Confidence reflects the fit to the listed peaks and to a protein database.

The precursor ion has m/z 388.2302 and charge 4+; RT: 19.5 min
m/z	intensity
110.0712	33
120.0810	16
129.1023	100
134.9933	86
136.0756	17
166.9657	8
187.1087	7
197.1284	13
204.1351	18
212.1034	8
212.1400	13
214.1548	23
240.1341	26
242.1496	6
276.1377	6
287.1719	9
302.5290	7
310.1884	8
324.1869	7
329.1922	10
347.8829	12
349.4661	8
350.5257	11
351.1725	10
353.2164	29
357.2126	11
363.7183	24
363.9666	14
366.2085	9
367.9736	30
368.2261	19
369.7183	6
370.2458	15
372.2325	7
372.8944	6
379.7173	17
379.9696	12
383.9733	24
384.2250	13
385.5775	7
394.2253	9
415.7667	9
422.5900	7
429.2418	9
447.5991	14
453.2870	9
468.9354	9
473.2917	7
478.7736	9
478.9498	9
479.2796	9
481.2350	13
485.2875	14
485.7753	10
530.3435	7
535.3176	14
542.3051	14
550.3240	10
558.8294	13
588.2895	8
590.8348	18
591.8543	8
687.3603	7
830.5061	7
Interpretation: KQLPNHRVLIM[Oxidation]KG, near certain
Formula: C68H120N22O17S
Monoisotopic mass: 1548.8923 Da
Error: -0.4 ppm
Share of listed intensity explained: 34%
Bond coverage: 6 of 12
Taxon: Homo sapiens
Residues the ladder does not order: K1-L3, R7-I10, K12-G13
Peak annotations:
110.0712	33	imm H
120.0810	16	b2-18(2+)
129.1023	100	?
134.9933	86	?
136.0756	17	?
166.9657	8	?
187.1087	7	y2-17
197.1284	13	?
204.1351	18	y2
212.1034	8	?
212.1400	13	?
214.1548	23	?
240.1341	26	b6(3+)
242.1496	6	?
276.1377	6	?
287.1719	9	y3-64
302.5290	7	?
310.1884	8	?
324.1869	7	?
329.1922	10	?
347.8829	12	?
349.4661	8	?
350.5257	11	?
351.1725	10	y3
353.2164	29	b3-17
357.2126	11	?
363.7183	24	?
363.9666	14	?
366.2085	9	?
367.9736	30	?
368.2261	19	?
369.7183	6	?
370.2458	15	b3
372.2325	7	precursor-64(4+)
372.8944	6	?
379.7173	17	?
379.9696	12	?
383.9733	24	precursor-17(4+)
384.2250	13	precursor-17(4+) M+1
385.5775	7	?
394.2253	9	y10(3+)
415.7667	9	?
422.5900	7	?
429.2418	9	b7-17(2+)
447.5991	14	?
453.2870	9	y8-64(2+)
468.9354	9	?
473.2917	7	?
478.7736	9	b8-17(2+)
478.9498	9	?
479.2796	9	b8-17(2+) M+1
481.2350	13	?
485.2875	14	y8(2+)
485.7753	10	?
530.3435	7	?
535.3176	14	b9-17(2+)
542.3051	14	y9(2+)
550.3240	10	?
558.8294	13	?
588.2895	8	?
590.8348	18	y10(2+)
591.8543	8	b10-17(2+)
687.3603	7	?
830.5061	7	?

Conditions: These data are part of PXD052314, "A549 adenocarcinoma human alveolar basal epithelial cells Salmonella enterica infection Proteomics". Species listed for the study: Escherichia coli and Homo sapiens. Sample conditions: strain: A549; material: cells. The analysis was done without digesting the sample with a protease. For these measurements the instrument was Orbitrap Exploris 480 and fragmentation was done by HCD.